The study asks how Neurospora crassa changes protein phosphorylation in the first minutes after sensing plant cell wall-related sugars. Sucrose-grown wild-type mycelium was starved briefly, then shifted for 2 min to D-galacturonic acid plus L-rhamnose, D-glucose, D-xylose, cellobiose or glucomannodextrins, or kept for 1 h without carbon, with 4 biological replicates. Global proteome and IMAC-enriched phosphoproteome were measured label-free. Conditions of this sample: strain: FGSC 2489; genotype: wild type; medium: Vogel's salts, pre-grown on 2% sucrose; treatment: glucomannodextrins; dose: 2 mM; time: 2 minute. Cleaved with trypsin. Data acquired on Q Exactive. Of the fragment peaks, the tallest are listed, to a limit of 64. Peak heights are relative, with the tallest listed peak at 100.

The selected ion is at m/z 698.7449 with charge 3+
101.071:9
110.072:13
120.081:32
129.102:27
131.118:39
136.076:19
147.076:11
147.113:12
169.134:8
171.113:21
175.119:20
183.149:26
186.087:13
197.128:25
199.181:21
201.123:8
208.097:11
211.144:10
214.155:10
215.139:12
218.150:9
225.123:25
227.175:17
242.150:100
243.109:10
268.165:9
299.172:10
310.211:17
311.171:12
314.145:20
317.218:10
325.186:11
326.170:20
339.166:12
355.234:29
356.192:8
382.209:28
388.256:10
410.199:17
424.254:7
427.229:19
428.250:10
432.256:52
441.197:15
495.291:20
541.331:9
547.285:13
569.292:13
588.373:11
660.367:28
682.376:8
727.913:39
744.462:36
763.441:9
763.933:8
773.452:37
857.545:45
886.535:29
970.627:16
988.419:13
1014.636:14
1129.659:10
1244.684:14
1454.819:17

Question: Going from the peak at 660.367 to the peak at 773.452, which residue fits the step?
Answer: The two peaks differ by 113.085; this matches leucine or isoleucine (L/I), residue mass 113.084.

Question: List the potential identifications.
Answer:
* LQLLTAPLDDKLILDGVTR - 0.99

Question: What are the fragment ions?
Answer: 101.071 = imm Q, 175.119 = y1+, 214.155 = a2+, 225.123 = b2-NH3+, 242.150 = b2+, 326.170 = int. PLD, 355.234 = b3+, 432.256 = y4+, 441.197 = int. PLDD, 547.285 = y5+, 569.292 = int. PLDDK, 660.367 = y6+, 682.376 = int. PLDDKL, 727.913 = y13++, 773.452 = y7+, 886.535 = y8+, 1014.636 = y9+, 1129.659 = y10+, 1244.684 = y11+, 1454.819 = y13+

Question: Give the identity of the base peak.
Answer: For m/z 242.150, the assignment is b2+: the first 2 residues (LQ), charge 1+.